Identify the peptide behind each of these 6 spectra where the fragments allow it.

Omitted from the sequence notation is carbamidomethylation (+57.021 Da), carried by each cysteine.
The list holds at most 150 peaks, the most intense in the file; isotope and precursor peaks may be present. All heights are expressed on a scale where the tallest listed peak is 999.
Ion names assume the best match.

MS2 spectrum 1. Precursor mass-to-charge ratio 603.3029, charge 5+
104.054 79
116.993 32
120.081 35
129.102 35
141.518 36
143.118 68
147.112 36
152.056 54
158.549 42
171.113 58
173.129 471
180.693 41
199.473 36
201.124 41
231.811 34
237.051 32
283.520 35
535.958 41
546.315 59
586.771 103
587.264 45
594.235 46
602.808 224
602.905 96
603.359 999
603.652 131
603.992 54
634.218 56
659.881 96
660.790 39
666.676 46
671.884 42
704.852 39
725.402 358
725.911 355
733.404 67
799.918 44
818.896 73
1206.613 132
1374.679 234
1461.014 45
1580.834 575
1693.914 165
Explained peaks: 147.112 is y_1 +K, 725.402 is y_7, 546.315 is y_10^2 +PLR, 659.881 is y_12^2 +VQ, 733.404 is y_13^2 +M(+15.99), 201.124 is b_2 +TV, 586.771 is b_12^2, 129.102 is y_1-H2O, 173.129 is a_2, 104.054 is imm(M)
Possible peptides: {"TVDDRPYGGGPGMLMM(+15.99)VQPLRDAIHAAK": "45%", "TVDDRPYGGGPGM(+15.99)LMMVQPLRDAIHAAK": "30%", "TVDDRPYGGGPGMLM(+15.99)MVQPLRDAIHAAK": "15%"}
The fragments leave the site open.

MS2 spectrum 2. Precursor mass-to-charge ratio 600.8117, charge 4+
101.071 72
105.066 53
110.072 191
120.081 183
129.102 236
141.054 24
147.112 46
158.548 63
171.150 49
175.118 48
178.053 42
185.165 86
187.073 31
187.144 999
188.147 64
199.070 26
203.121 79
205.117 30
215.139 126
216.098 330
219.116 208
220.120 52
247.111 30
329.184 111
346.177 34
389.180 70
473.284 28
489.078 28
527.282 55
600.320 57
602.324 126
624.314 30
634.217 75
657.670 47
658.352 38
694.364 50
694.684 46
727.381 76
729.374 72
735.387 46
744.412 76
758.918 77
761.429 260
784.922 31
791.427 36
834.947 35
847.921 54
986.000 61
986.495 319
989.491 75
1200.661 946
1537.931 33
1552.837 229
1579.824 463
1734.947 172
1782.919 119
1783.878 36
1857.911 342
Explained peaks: 147.112 is y_1 +K, 761.429 is y_6, 1579.824 is y_13, 527.282 is y_13^3, 847.921 is y_14^2 +D, 1857.911 is y_15 +Y, 986.000 is y_16^2 +L, 657.670 is y_16^3, 729.374 is y_18^3 +SQ, 215.139 is b_2 +TI, 129.102 is y_1-H2O, 744.412 is y_6-NH3, 187.144 is a_2, 329.184 is int ISQ, 101.071 is imm(Q), 120.081 is imm(F), 188.147 is a_2+i
Possible peptides: {"TISQLYDPEKGM(+15.99)FLPDRFVK": "90%"}
Modified residues: oxidation on M12
Matched intensity: 44%
Backbone bonds with an ion: 7 of 19
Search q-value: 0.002

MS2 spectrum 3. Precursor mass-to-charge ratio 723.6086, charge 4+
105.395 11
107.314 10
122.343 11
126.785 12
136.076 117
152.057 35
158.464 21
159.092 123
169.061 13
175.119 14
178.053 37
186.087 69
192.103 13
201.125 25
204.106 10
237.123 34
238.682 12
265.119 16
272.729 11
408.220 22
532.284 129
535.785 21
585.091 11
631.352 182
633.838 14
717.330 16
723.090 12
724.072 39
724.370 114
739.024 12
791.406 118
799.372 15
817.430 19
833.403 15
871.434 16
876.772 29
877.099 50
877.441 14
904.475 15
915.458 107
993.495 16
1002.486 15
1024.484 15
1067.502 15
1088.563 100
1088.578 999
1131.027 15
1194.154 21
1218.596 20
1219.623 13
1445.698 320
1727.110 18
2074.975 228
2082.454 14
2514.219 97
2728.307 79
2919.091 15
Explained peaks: 175.119 is y_1 +R, 532.284 is y_4 +QQT, 631.352 is y_5 +V, 817.430 is y_6 +W, 2514.219 is y_21, 2728.307 is y_23 +TI, 265.119 is b_2 +YT, 1002.486 is b_17^2, 2074.975 is b_18 +A, 1131.027 is b_19^2 +W, 871.434 is y_7-NH3, 237.123 is a_2, 136.076 is imm(Y), 159.092 is imm(W)
Possible peptides: {"YTITFSRDEDKLHAPDNAWVQQTR": "90%"}
Modified residues: none
Matched intensity: 30%
Backbone bonds with an ion: 8 of 23
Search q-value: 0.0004

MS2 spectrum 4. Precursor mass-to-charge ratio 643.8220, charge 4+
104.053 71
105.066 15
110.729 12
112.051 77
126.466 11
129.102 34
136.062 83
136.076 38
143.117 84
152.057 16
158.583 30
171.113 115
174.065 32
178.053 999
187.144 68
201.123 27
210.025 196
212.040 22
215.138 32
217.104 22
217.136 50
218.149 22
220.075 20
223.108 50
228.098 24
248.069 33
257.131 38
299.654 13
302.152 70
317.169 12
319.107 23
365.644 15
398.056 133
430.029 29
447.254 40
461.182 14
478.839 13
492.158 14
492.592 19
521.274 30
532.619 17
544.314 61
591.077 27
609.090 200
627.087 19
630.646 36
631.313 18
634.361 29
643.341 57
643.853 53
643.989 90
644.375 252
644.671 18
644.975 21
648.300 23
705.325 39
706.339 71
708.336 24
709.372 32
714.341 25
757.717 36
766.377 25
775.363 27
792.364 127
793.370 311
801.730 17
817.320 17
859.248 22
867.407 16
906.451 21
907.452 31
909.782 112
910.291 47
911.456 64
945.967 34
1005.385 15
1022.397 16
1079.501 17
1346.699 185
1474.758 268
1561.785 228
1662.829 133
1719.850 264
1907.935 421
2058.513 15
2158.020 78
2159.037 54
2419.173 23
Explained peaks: 544.314 is y_9^2, 1346.699 is y_12 +GSD, 709.372 is y_13^2 +A, 1474.758 is y_14 +G, 1561.785 is y_15 +S, 521.274 is y_15^3, 1662.829 is y_16 +T, 1719.850 is y_17 +G, 1907.935 is y_19 +ST, 2158.020 is y_21 +SY, 1079.501 is y_21^2, 757.717 is y_22^3 +L, 171.113 is b_2 +VA, 302.152 is b_3 +M, 766.377 is b_23^3, 945.967 is y_19-NH3^2, 143.117 is a_2, 104.053 is imm(M), 136.076 is imm(Y), 2159.037 is y_21+i
Possible peptides: {"VAMLSYSTGTSGAGSDVEKVREATR": "99%"}
Modified residues: none
Matched intensity: 35%
Backbone bonds with an ion: 12 of 24
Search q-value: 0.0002

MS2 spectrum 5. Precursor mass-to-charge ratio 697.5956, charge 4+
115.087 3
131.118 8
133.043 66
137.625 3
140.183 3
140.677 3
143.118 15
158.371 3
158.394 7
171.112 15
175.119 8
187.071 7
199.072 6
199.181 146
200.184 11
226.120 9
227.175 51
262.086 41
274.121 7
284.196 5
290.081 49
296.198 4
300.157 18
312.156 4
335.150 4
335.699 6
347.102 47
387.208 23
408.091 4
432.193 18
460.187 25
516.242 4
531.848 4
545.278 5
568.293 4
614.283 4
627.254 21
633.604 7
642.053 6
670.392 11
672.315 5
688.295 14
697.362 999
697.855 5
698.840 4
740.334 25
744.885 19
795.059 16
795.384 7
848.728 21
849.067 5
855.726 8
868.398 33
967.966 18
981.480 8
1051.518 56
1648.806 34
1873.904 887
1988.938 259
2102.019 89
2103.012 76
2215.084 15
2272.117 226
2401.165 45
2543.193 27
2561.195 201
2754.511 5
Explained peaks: 175.119 is y_1 +R, 2401.165 is y_20, 2561.195 is y_21 +C, 227.175 is b_2 +LL, 387.208 is b_3 +C, 2543.193 is y_21-H2O, 199.181 is a_2, 133.043 is imm(C(cam)), 200.184 is a_2+i
Possible peptides: {"LLCDESTLQQWRYPPSGFGITYR": "60%", "something else": "40%"}

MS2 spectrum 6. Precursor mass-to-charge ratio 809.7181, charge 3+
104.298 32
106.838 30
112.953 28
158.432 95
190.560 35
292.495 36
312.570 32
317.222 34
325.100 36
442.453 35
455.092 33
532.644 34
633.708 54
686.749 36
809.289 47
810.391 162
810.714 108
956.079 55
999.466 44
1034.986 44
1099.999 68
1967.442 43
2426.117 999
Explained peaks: 999.466 is y_17^2, 1034.986 is y_18^2 +A
Possible peptides: {"TKEANEEIDGDERPETSHLTR": "60%", "something else": "40%"}

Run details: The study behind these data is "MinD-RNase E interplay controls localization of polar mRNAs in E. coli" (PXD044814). The origin of the sample is Escherichia coli. Cleavage enzyme: trypsin. The instrument in this experiment was Q Exactive Plus. Note that fragments of known charge are reported as if singly charged.